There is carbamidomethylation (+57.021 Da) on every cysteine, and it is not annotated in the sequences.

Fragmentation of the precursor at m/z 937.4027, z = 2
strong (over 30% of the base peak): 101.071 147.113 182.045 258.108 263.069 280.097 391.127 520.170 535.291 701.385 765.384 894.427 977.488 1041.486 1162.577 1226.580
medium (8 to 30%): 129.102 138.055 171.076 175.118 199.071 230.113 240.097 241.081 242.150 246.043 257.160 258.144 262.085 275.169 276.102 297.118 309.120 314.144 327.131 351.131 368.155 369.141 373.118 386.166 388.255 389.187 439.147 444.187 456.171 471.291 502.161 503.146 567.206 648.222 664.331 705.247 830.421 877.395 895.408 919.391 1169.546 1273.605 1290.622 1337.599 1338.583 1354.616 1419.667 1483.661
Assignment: DM[+15.9949]QEQGQFETEM[+15.9949]LQK 99%
Mods: oxidation on M2 and oxidation on M12
Formula: C76H120N20O31S2
Theoretical neutral mass: 1872.7870 Da
Mass error: +2.1 ppm
Backbone bonds with an ion: 13 of 14
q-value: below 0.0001
Source protein: A-kinase anchor protein 9 (AKAP9, Q99996)
Ion assignments:
101.071  imm(Q)
129.102  y(1)-H2O
147.113  y(1)
199.071  b(2)-CH4SO
230.113  int QE-CO
240.097  int QE-H2O
242.150  int LQ
257.160  y(2)-H2O
258.108  int QE
258.144  y(2)-NH3
263.069  b(2)
275.169  y(2)
276.102  int M[+15.9949]Q
314.144  int QGQ
327.131  b(3)-CH4SO
368.155  int QEQ-H2O
373.118  b(3)-H2O
386.166  int QEQ
388.255  y(3)
389.187  int M[+15.9949]LQ
391.127  b(3)
456.171  b(4)-CH4SO
471.291  y(4)-CH4SO
502.161  b(4)-H2O
503.146  b(4)-NH3
520.170  b(4)
535.291  y(4)
648.222  b(5)
664.331  y(5)
701.385  y(6)-CH4SO
705.247  b(6)
765.384  y(6)
830.421  y(7)-CH4SO
877.395  y(7)-NH3
894.427  y(7)
977.488  y(8)-CH4SO
1041.486  y(8)
1162.577  y(10)-CH4SO
1169.546  y(9)
1226.580  y(10)
1290.622  y(11)-CH4SO
1337.599  y(11)-NH3
1354.616  y(11)
1419.667  y(12)-CH4SO
1483.661  y(12)

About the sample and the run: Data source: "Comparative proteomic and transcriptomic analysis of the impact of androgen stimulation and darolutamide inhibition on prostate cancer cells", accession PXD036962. Sample source (organism): Homo sapiens. Experimental condition: strain: VCaP; material: prostate cancer cell line. Protease for the digest: trypsin. Fragmentation by HCD; spectra measured on Q Exactive Plus.